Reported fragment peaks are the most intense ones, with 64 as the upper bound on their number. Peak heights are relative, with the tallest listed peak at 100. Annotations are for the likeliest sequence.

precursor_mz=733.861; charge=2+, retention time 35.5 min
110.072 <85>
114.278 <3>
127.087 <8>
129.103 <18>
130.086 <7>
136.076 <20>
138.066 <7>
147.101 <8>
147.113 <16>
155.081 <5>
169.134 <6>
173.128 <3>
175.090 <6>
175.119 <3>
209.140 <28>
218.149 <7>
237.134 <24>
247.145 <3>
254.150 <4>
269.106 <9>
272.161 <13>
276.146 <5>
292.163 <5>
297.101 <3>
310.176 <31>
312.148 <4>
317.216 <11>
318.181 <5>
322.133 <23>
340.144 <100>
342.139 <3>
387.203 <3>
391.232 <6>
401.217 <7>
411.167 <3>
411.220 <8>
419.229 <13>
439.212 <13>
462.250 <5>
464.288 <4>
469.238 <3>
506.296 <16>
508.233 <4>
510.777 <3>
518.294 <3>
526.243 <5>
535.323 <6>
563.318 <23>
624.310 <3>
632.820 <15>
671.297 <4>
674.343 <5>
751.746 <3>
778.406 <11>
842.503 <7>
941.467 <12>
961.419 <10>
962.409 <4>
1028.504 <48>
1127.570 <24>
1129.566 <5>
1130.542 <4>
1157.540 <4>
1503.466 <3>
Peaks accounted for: 147.113 -> y1 +K; 310.176 -> y2 +Y; 506.296 -> y4 +PV; 563.318 -> y5 +G; 778.406 -> y7 +SQ; 941.467 -> y8 +Y; 1028.504 -> y9 +S; 1127.570 -> y10 +V; 632.820 -> y11++ +H; 340.144 -> b3 +AMH; 439.212 -> b4 +V; 526.243 -> b5 +S; 961.419 -> b9; 1157.540 -> b11 +PV; 129.103 -> y1-H2O; 130.086 -> y1-NH3; 292.163 -> y2-H2O; 391.232 -> y3-H2O; 674.343 -> y6-NH3; 624.310 -> y11-NH3++; 322.133 -> b3-H2O; 508.233 -> b5-H2O; 671.297 -> b6-H2O; 175.090 -> a2; 312.148 -> a3; 411.220 -> a4; 127.087 -> GP-CO internal; 155.081 -> GP internal; 209.140 -> HV-CO internal; 237.134 -> HV internal; 254.150 -> GPV internal; 269.106 -> MH internal; 110.072 -> imm. H; 136.076 -> imm. Y
Possible identities:
- AMHVSYSQGPVYK (prob. 99%)
Monoisotopic mass: 1465.7024 Da
Explained intensity: 79%
Bond coverage: 9 of 12
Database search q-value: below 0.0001
Precursor neutral mass: 1465.707 Da
Order not fixed by the main ion series: A1-M2, S7-Q8, P10-V11

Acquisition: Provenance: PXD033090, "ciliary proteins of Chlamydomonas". Origin (species): Chlamydomonas reinhardtii. Digestion of the proteins employed trypsin. Fragmentation by HCD; spectra measured on Q Exactive HF.